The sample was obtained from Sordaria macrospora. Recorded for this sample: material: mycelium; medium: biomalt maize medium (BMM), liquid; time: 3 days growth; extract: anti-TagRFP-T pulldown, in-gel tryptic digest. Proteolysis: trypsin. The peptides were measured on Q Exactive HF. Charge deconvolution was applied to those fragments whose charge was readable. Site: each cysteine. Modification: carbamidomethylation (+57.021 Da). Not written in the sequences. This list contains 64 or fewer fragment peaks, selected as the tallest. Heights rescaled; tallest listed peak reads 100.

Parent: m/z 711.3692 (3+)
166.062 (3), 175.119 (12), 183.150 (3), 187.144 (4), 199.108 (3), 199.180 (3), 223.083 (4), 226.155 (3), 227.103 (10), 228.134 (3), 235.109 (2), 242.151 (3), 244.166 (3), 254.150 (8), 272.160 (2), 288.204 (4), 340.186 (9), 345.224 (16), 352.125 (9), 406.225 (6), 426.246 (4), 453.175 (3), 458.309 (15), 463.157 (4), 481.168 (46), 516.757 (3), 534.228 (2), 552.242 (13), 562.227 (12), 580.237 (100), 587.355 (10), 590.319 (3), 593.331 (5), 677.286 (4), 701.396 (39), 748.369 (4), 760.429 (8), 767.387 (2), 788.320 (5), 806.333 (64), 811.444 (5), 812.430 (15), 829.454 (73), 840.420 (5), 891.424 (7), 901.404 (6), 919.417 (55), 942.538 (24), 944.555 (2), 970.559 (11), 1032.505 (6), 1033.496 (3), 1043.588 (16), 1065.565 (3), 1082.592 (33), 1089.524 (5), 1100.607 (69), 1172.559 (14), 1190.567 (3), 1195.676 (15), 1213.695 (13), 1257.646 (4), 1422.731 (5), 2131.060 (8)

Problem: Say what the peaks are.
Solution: 175.119 is y1 +R; 288.204 is y2 +I; 345.224 is y3 +G; 458.309 is y4 +L; 587.355 is y5 +E; 701.396 is y6 +N; 829.454 is y7 +Q; 942.538 is y8 +I; 1043.588 is y9 +T; 1100.607 is y10 +G; 1213.695 is y11 +L; 166.062 is b1 +[Formyl]-H; 223.083 is b2 +G; 352.125 is b3 +E; 481.168 is b4 +E; 580.237 is b5 +V; 677.286 is b6 +P; 806.333 is b7 +E; 919.417 is b8 +L; 1032.505 is b9 +L; 516.757 is b9(2+); 1089.524 is b10 +G; 1190.567 is b11 +T; 811.444 is y7-H2O; 812.430 is y7-NH3; 406.225 is y7-H2O(2+); 1082.592 is y10-H2O; 1195.676 is y11-H2O; 463.157 is b4-H2O; 562.227 is b5-H2O; 788.320 is b7-H2O; 901.404 is b8-H2O; 1172.559 is b11-H2O; 453.175 is a4; 552.242 is a5; 891.424 is a8; 199.108 is internal PE-CO; 227.103 is internal PE; 242.151 is internal IQ; 254.150 is internal LGT-H2O; 272.160 is internal LGT; 340.186 is internal PEL

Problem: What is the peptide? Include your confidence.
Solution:
1. [Formyl]-HGEEVPELLGTIQNELGIR (confidence 90%)